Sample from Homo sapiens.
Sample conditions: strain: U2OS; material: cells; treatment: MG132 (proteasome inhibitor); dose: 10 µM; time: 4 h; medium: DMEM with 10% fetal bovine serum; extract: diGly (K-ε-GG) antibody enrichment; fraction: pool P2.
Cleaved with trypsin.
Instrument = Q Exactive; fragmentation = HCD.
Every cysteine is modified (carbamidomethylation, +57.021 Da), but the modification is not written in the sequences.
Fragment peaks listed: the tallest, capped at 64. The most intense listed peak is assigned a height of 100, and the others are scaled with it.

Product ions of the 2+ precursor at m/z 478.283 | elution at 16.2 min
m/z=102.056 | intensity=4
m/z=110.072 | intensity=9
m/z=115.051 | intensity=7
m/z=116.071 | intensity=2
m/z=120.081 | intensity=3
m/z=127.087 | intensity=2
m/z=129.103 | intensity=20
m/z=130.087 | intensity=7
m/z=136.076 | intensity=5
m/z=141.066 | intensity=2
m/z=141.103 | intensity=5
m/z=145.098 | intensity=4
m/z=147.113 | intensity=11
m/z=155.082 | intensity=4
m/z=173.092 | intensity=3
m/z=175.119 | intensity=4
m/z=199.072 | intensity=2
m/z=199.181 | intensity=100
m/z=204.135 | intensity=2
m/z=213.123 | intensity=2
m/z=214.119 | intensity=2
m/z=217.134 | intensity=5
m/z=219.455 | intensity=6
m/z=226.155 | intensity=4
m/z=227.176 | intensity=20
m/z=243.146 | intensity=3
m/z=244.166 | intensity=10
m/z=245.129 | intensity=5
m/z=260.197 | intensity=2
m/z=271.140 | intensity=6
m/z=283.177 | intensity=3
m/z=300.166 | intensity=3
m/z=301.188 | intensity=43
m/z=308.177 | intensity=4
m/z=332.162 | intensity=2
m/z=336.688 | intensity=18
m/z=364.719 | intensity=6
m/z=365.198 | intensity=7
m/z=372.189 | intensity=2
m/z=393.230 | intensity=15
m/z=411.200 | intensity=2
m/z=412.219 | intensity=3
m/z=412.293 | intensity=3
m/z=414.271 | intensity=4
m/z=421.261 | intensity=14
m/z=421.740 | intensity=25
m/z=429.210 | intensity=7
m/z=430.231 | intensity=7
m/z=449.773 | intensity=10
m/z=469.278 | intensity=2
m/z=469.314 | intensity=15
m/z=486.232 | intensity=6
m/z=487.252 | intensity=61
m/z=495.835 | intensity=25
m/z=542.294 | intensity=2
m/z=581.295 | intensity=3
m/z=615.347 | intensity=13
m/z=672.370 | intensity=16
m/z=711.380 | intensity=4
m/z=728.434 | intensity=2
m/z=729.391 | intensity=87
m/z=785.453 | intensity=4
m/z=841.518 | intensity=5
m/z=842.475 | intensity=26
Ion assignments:
y1: 147.113
y2: 244.166
y3: 301.188
y4: 430.231
y5: 487.252
y6: 729.391
y6(2+): 365.198
y7: 842.475
y7(2+): 421.740
b2: 227.176
b3: 469.314
y1-H2O: 129.103
y1-NH3: 130.087
y2-H2O: 226.155
y3-H2O: 283.177
y4-H2O: 412.219
y6-H2O: 711.380
a2: 199.181
precursor-H2O(2+): 469.278
internal GP-CO: 127.087
internal GP: 155.082
internal K[GG]G: 300.166
internal K[GG]GE-H2O: 411.200
internal K[GG]GE: 429.210
internal K[GG]GEG: 486.232
internal LK[GG]GE: 542.294
immonium E: 102.056
Candidate sequences:
1. LLK[GG]GEGPK, 99%
Mods: a diglycine remnant of ubiquitin on K3; Molecular formula: C42H74N12O13; Calculated mass: 954.5498 Da; Explained intensity: 68%; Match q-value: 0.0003; From protein: Cellular retinoic acid-binding protein 2 (CRABP2, P29373); Position in protein: 100-107; Precursor neutral mass: 954.551 Da